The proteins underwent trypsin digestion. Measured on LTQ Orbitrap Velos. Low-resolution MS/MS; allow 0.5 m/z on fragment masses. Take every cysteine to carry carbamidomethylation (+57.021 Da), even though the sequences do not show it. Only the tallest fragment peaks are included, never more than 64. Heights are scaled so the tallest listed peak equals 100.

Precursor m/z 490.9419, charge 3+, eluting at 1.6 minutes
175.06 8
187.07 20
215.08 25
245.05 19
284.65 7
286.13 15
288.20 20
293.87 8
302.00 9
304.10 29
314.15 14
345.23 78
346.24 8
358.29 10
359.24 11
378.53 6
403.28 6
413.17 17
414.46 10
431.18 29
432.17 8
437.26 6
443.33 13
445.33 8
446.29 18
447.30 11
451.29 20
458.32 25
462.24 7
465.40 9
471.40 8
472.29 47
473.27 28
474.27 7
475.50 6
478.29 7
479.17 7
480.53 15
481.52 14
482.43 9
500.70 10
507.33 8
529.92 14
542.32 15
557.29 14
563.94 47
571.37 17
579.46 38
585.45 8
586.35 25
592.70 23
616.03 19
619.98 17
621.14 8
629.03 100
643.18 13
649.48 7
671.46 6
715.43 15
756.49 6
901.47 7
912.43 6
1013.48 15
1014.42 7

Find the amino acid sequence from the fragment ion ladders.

Converting the precursor at m/z 490.9419 (3+) to neutral mass gives 1469.804 Da.

In the y series, reading runs from the C-terminus and begins at water plus a proton (19.018):
y1 175.06: +156.04 = R
y2 288.20: +113.14 = L/I
y3 345.23: +57.03 = G
y4 458.32: +113.09 = L/I
y5 586.35: +128.03 = K/Q
y6 715.43: +129.08 = E
Mass difference, last y ion to MH+: 755.38 = residues not identified by this step

Series: b; read from: N-terminus; start: a proton (1.007):
b2 215.08: +214.07 = a gap that could be D + V, or L/I + T
b3 314.15: +99.07 = V
b4 413.17: +99.02 = V
b5 542.32: +129.15 = E
b6 643.18: +100.86 = T
b7 756.49: +113.31 = L/I
b9 1013.48: +256.99 = a gap that could be A + W, or C(+57.02) + P, or E + K/Q, or R + T

That gives [214.07]VVETLE(K/Q)LGLR; these steps do not settle the rest. Mass does not tell L from I, so L stands for either.

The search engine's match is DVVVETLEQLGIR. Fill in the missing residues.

Gap 214.07 -> DV (214.095)
Whole peptide: calculated 1469.809 Da, measured 1469.804.

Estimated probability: 99%
Ion assignments: 175.06 is y1, 187.07 is a2, 215.08 is b2, 286.13 is a3, 288.20 is y2, 293.87 is y5^2, 314.15 is b3, 345.23 is y3, 358.29 is y6^2, 413.17 is b4, 443.33 is b8^2, 458.32 is y4, 465.40 is y8^2, 507.33 is b9^2, 529.92 is y9^2, 542.32 is b5, 563.94 is b10^2, 579.46 is y10^2, 586.35 is y5, 619.98 is y11-H2O^2, 629.03 is y11^2, 643.18 is b6, 715.43 is y6, 756.49 is b7, 1013.48 is b9, 1014.42 is b9 13C